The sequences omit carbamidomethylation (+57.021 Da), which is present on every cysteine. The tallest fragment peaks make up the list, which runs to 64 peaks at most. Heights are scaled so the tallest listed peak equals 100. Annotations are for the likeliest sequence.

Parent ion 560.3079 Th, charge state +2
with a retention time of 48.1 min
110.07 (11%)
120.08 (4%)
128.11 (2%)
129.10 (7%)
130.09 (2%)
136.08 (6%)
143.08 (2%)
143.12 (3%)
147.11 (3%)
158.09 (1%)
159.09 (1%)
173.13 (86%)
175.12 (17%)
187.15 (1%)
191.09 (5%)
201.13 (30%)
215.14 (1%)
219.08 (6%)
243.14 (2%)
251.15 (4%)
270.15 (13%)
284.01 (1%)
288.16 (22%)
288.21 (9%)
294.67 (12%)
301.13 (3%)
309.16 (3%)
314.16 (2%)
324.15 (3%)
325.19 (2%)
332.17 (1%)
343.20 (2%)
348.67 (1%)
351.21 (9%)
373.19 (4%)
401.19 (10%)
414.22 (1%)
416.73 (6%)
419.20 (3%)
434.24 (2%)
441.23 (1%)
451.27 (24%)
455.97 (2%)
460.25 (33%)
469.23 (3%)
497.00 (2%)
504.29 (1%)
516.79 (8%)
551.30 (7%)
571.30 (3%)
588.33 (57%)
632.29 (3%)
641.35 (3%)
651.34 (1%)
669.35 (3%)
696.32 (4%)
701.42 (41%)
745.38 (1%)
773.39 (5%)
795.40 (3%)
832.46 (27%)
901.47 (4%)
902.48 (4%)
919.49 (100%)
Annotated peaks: y1 at 175.12 | y2 at 288.21 | y3 at 451.27 | y4 at 588.33 | y4^2 at 294.67 | y5 at 701.42 | y5^2 at 351.21 | y6 at 832.46 | y6^2 at 416.73 | y7 at 919.49 | y7^2 at 460.25 | y8^2 at 516.79 | b2 at 201.13 | b3 at 288.16 | b4 at 419.20 | b6 at 669.35 | y1-NH3 at 158.09 | y3-NH3 at 434.24 | y4-NH3 at 571.30 | y7-H2O at 901.47 | b3-H2O at 270.15 | b4-H2O at 401.19 | b6-H2O at 651.34 | a2 at 173.13 | a6 at 641.35 | precursor-H2O^2 at 551.30 | internal-SM-CO at 191.09 | internal-SM at 219.08 | internal-LH at 251.15 | internal-HY at 301.13 | internal-LSM-H2O at 314.16 | internal-LSM at 332.17 | internal-LHY at 414.22 | internal-SMLH at 469.23 | immonium H at 110.07 | immonium Y at 136.08
ID: SLSMLHYIR, firm, 99%
Mods: none
Precursor mass error: +9.5 ppm
Observed mass: 1118.601 Da

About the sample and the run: The biological source of the sample is Homo sapiens. Proteolytic enzyme: trypsin. MS/MS fragmentation: HCD.